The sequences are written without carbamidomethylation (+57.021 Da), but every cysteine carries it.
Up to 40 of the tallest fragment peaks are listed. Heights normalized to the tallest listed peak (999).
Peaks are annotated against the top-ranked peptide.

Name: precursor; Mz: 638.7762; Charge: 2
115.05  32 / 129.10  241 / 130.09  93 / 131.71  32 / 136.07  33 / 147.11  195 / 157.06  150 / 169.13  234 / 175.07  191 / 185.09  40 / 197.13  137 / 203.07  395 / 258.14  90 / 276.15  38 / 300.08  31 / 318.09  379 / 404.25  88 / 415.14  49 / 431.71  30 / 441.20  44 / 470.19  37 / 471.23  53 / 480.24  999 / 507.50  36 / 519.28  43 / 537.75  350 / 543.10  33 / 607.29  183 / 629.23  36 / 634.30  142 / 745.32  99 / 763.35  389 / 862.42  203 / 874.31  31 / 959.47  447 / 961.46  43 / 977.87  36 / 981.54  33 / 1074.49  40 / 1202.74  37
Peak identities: [(129.10, "y1-H2O"), (130.09, "y1-NH3"), (147.11, "y1"), (169.13, "int(PV-CO)"), (175.07, "a2"), (197.13, "int(PV)"), (203.07, "b2"), (258.14, "y2-H2O"), (276.15, "y2"), (300.08, "b3-H2O"), (318.09, "b3"), (404.25, "y3"), (415.14, "b4"), (431.71, "y7++"), (441.20, "int(DPVE)"), (471.23, "y8-H2O++"), (480.24, "y8++"), (519.28, "y4"), (537.75, "y9++"), (634.30, "y5"), (763.35, "y6"), (862.42, "y7"), (959.47, "y8"), (1074.49, "y9")]
Peptide matches:
* SDDPVEDDKEK (very likely, 90%)
Elemental formula: C51H81N13O25 | Theoretical neutral mass: 1275.5467 Da | Cleavages seen: 9 of 10 | Protein: RNA-binding region-containing protein 3 (RNPC3, Q96LT9) | Precursor neutral mass: 1275.538 Da | Order not shown by the fragments: S1-D2

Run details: The sample analysed here came from Homo sapiens. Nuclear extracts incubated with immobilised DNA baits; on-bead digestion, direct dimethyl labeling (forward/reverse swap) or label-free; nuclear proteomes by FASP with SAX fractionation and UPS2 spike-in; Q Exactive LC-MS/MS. Experimental condition: strain: K562; treatment: none (nuclear proteome); extract: nuclear extract, FASP digest; method: label-free, SAX fractionation; fraction: SAX pH 4. Protease for the digest: trypsin. Frag. method: HCD.